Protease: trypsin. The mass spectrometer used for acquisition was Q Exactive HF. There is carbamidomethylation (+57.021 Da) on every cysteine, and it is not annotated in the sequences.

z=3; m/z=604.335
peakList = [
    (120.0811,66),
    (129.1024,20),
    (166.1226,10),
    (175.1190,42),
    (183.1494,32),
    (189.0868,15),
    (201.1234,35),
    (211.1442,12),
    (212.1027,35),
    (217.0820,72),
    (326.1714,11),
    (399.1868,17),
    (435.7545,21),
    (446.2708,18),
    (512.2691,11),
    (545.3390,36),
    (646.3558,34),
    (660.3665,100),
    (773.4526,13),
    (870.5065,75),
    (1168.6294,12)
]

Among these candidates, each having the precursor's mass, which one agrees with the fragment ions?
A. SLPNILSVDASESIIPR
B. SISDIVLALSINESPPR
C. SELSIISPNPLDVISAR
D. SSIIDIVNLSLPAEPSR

Answer C: SELSIISPNPLDVISAR. The b and y ion matches total 2 for A, 2 for B, 9 for C and 1 for D.

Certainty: confident, 99%
Fragment ions:
  175.1190 y1
  446.2708 y4
  545.3390 y5
  660.3665 y6
  773.4526 y7
  870.5065 y8
  435.7545 y8 2+
  1168.6294 y11
  217.0820 b2
  399.1868 b4-H2O
  512.2691 b5-H2O
  189.0868 a2
  183.1494 int. PL-CO
  201.1234 int. LS
  211.1442 int. PL
  212.1027 int. PN
  326.1714 int. PLD